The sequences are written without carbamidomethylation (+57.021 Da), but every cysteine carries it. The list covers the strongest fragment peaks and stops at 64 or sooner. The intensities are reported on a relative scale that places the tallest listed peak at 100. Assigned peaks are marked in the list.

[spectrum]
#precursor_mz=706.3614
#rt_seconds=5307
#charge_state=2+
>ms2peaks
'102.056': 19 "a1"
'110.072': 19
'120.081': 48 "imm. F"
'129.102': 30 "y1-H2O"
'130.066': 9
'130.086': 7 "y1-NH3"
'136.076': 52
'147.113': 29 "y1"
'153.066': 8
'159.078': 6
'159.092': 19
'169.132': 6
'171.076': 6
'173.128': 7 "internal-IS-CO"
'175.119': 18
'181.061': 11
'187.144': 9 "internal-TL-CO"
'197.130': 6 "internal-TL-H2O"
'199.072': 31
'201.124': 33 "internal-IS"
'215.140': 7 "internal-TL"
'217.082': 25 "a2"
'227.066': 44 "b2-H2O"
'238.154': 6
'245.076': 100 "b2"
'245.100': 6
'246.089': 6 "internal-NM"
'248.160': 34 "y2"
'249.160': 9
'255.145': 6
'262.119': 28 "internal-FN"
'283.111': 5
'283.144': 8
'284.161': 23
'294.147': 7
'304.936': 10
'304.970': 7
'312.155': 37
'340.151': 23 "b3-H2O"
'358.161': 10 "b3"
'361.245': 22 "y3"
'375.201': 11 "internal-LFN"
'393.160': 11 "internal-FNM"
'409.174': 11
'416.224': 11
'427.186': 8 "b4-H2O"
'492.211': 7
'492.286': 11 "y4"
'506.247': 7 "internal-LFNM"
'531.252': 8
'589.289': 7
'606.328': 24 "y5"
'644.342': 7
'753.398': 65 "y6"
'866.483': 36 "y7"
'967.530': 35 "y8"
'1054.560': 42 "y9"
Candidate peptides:
* EDISTLFNMLTK (secure, 99%)
Precursor mass error: +1.3 ppm | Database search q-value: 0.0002 | Residues whose order the peaks leave open: E1-D2

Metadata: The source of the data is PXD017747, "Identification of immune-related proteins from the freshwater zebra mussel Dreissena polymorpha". The material is from Dreissena polymorpha. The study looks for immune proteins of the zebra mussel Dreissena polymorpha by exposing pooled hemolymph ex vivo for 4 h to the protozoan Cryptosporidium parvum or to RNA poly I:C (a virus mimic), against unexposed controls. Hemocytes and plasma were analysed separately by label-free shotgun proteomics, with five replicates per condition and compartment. Hemolymph centrifuged into hemocytes (Tri-reagent extraction) and plasma (acetone precipitation); short SDS-PAGE migration, single band, trypsin digestion; nanoLC C18 90 min gradient, Q Exactive HF data-dependent Top20, spectral counting. The proteins were cleaved with trypsin. What were the spectra measured on? Q Exactive HF.